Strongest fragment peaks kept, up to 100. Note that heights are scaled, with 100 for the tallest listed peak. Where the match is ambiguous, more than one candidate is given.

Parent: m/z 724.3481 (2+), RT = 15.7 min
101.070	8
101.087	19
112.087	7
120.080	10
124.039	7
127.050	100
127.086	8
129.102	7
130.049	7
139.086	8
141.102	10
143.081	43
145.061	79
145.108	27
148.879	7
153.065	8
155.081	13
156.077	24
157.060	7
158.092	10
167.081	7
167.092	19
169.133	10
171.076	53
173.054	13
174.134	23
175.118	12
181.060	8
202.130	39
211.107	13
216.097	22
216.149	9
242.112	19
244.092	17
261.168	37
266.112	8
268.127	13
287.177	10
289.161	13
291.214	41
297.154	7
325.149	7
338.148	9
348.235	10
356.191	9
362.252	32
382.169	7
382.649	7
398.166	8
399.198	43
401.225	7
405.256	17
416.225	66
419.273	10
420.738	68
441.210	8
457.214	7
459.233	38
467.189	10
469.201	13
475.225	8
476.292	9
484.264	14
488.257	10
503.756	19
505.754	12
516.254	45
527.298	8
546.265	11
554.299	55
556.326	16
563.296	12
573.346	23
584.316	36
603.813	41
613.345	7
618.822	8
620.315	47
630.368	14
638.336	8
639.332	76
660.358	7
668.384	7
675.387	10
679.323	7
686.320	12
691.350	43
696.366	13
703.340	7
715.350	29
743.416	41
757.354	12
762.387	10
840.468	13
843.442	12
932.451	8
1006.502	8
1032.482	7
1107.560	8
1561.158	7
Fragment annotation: immonium R-NH3 (112.087), immonium F (120.080), cleaved tag (145.108), y1-NH3 (158.092), a1 (174.134), y1 (175.118), b1 (202.130), internal P(ox)GA (242.112), a2 (261.168), b2 (289.161), internal P(ox)GGP(ox)G (398.166), y4-NH3 (399.198), y4 (416.225), b4 (459.233), internal P(ox)GGP(ox)GA (469.201), a5 (488.257), b5 (516.254), y5-NH3 (546.265), y5 (563.296), y6 (620.315), b7 (686.320), y7 (691.350), precursor-H2O(2+) (715.350), b8 (757.354), y8 (762.387), y10 (932.451), b11 (1032.482)
What it could be:
* (itraq4)-GSP(ox)GGP(ox)GAAGFP(ox)GAR (prob. 0.40)
Precursor neutral mass: 1446.682 Da

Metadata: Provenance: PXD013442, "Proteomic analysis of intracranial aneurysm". The sample under study is from Homo sapiens. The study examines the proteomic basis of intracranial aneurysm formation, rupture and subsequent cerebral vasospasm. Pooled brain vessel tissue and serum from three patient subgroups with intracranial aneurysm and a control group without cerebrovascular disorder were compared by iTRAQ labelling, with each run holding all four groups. The sample: material: brain vessel tissue; groups in itraq mix: control and three intracranial aneurysm subgroups (pooled). Enzyme used for proteolysis: trypsin. Run on LTQ Orbitrap, fragmented with HCD.